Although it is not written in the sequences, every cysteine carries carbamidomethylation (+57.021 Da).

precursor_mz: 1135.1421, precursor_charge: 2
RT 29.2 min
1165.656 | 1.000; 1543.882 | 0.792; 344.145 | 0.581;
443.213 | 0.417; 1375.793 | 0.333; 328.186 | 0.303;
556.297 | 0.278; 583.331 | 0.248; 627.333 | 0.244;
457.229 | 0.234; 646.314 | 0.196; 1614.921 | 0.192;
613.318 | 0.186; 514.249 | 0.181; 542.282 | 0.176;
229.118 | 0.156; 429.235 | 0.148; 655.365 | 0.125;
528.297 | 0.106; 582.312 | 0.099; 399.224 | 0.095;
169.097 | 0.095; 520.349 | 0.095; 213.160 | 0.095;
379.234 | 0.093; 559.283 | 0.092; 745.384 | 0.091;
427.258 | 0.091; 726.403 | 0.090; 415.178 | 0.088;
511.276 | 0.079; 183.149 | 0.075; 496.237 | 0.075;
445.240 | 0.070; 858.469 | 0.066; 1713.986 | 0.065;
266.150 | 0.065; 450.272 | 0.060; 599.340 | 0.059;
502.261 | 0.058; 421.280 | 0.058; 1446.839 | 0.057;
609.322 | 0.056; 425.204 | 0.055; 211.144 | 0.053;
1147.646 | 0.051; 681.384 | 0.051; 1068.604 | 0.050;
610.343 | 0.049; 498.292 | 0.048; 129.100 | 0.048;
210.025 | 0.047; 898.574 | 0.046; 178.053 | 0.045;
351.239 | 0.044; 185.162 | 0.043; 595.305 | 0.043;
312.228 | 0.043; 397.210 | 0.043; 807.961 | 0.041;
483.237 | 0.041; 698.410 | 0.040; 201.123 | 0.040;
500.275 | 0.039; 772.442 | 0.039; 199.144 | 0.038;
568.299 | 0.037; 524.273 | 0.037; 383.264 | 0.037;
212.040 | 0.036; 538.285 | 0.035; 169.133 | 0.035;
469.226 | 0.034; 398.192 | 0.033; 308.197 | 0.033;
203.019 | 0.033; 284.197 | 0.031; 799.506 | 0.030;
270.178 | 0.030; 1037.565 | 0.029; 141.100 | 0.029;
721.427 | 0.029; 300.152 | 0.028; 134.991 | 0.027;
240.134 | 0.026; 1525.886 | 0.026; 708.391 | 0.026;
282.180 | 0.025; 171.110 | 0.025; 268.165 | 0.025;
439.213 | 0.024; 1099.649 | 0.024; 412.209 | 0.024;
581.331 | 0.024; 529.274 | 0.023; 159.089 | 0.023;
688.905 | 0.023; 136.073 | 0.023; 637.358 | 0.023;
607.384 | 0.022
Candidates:
* LDDLVVAPAPIPPLLVSGGPGSGK (very strong)
Modified residues: none
Molecular formula: C104H173N25O31
Monoisotopic mass: 2268.2729 Da
Mass error: -1.4 ppm
Backbone bonds with an ion: 16 of 23
Protein: Nephrocystin-3 (Nphp3, Q7TNH6)
Protein's organism: Mus musculus
Stretches of unproven order: L1-D2, P10-I11, P13-L14, P20-K24
Peak identities: y5 445.24 | y6 502.26 | y7 559.28 | y8 646.31 | y9 745.38 | y10 858.47 | y12 1068.60 | y13 1165.66 | y13++ 583.33 | y15 1375.79 | y16 1446.84 | y17 1543.88 | y17++ 772.44 | y18 1614.92 | y18++ 807.96 | y19 1713.99 | b2 229.12 | b3 344.15 | b4 457.23 | b5 556.30 | b6 655.37 | b7 726.40 | y13-H2O 1147.65 | b5-H2O 538.29 | b6-H2O 637.36 | b7-H2O 708.39 | a2 201.12 | a4 429.24 | a7 698.41 | AP internal 169.10 | PI-CO internal 183.15 | VV internal 199.14 | PI internal 211.14 | LV internal 213.16 | APA internal 240.13 | PAP internal 266.15 | VAP internal 268.17 | API internal 282.18 | PIP internal 308.20 | LVV internal 312.23 | DLV internal 328.19 | PAPI internal 379.23 | LVVA internal 383.26 | IPPL internal 421.28 | DLVV internal 427.26 | DDLV internal 443.21 | PPLLV internal 520.35 | PPLLVS internal 607.38

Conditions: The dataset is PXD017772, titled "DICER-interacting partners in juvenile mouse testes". Source organism: Mus musculus. Sample conditions: material: testis lysate; time: 17-18 days postpartum; treatment: anti-DICER immunoprecipitation; extract: immunoprecipitate, on-bead trypsin digest. Enzyme used for proteolysis: trypsin. Acquired on Q Exactive HF-X with HCD.